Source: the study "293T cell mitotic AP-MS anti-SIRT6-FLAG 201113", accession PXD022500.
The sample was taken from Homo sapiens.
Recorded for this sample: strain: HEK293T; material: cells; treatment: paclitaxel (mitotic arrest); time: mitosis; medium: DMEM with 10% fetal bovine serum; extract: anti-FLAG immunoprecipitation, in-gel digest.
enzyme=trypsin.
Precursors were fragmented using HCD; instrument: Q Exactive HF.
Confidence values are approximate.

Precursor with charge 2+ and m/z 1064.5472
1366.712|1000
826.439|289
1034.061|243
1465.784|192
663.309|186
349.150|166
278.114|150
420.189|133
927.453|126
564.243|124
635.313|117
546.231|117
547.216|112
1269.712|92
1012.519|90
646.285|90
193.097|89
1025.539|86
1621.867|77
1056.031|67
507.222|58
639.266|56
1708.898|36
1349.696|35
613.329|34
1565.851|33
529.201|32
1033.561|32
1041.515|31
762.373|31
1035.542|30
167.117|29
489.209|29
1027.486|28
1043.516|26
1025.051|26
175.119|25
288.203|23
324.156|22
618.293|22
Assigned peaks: 1366.712 (y12); 826.439 (y7); 1465.784 (y13); 663.309 (b7); 349.150 (b3); 278.114 (b2); 420.189 (b4); 564.243 (b6); 635.313 (a7); 546.231 (b6-H2O); 1012.519 (y8); 193.097 (a1); 1621.867 (y15); 1056.031 (parent-NH3++); 507.222 (b5); 1708.898 (y16); 762.373 (b8); 489.209 (b5-H2O); 175.119 (y1); 288.203 (y2)
Best candidate: (cam)-YGAASGVVPGSLWPSPEQLR
Est. probability: 70%
Measured neutral mass: 2127.080 Da